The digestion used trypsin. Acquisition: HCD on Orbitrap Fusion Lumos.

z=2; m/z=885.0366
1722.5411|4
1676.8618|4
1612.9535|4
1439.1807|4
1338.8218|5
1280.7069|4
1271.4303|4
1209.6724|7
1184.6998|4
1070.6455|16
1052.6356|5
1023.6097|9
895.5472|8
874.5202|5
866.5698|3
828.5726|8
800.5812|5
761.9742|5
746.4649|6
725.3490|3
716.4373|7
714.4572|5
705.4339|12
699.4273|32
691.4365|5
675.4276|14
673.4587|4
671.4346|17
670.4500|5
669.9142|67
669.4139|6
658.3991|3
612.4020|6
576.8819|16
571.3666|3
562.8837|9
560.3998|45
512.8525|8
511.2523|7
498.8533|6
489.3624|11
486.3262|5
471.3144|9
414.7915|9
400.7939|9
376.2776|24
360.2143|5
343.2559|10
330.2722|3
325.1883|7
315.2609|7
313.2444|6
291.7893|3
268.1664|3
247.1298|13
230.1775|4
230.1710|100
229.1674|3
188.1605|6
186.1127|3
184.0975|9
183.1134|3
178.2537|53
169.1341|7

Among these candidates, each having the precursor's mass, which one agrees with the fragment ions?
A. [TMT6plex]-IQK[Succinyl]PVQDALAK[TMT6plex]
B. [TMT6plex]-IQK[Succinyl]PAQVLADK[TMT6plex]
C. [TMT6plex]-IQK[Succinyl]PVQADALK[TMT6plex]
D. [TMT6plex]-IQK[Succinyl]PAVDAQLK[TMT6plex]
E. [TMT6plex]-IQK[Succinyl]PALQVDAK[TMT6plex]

Which one? C, [TMT6plex]-IQK[Succinyl]PVQADALK[TMT6plex]. Matching b and y ions: 11 for A, 6 for B, 14 for C, 7 for D and 5 for E.

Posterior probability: 0.90
Peaks accounted for:
intact tag 230.1710
a1 315.2609
internal-PVQ 325.1883
b1 343.2559
y1 376.2776
b2 471.3144
y2 489.3624
internal-PVQAD 511.2523
y3 560.3998
y4-NH3 658.3991
a3 671.4346
y4 675.4276
b3 699.4273
y5 746.4649
y6 874.5202
b5 895.5472
b6 1023.6097
y8-H2O 1052.6356
y8 1070.6455
b8 1209.6724
b9 1280.7069